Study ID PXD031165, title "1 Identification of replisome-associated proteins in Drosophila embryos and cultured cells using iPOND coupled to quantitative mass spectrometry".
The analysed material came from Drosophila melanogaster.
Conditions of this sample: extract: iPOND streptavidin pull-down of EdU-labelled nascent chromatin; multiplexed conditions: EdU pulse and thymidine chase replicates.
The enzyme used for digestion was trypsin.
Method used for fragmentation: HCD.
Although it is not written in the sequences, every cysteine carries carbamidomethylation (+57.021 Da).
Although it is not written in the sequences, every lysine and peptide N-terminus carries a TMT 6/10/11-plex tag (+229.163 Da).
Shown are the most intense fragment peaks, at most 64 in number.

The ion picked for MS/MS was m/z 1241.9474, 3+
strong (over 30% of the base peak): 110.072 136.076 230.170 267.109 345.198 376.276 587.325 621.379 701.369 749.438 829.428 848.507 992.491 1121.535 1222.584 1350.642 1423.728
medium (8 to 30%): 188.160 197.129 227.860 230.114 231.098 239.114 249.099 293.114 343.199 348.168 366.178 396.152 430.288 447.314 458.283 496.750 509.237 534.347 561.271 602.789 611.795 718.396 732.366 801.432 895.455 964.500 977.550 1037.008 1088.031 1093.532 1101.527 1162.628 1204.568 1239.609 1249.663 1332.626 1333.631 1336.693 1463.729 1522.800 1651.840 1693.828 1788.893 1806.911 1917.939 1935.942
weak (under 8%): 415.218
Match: DIENQYETQITQ[+0.9840]IEHEVSSSGQEVQSSAK [fairly high]
Modifications: deamidation on Q12 | Formula: C151[13C]8H253N39[15N]2O61 | Theoretical neutral mass: 3722.8165 Da | Precursor mass error: +1.0 ppm | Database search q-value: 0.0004 | From protein: Keratin, type I cytoskeletal 9 (KRT9, P35527) | Location: 340-368 | Taxon: Homo sapiens | Neutral mass: 3722.820 Da | Residues the ladder does not order: T11-Q12, G21-Q22
Assignments:
110.072: imm. H
829.428: b5
230.170: whole tag
1121.535: b7
621.379: y4
992.491: b6
587.325: b3
749.438: y5
267.109: internal EH
1423.728: y12
345.198: b1
376.276: y1
136.076: imm. Y
1350.642: b9
701.369: b4
1222.584: b8
848.507: y6
534.347: y3
1336.693: y11
1463.729: b10
230.114: internal TQ
447.314: y2
1162.628: y9
458.283: b2
1522.800: y13
801.432: a5
977.550: y7
1249.663: y10
1101.527: b16 2+
396.152: internal EHE
239.114: internal EH-CO
1651.840: y14
1935.942: b14
249.099: internal EH-H2O
430.288: a2
231.098: internal ET
1333.631: b9-H2O M+1
964.500: a6
1332.626: b9-H2O
293.114: internal YE
1693.828: b12
1204.568: b8-H2O
1806.911: b13
348.168: internal HEV-H2O
1788.893: y15
366.178: internal HEV
509.237: internal Q[+0.9840]IEH
1037.008: b15 2+
1917.939: y16
343.199: internal TQI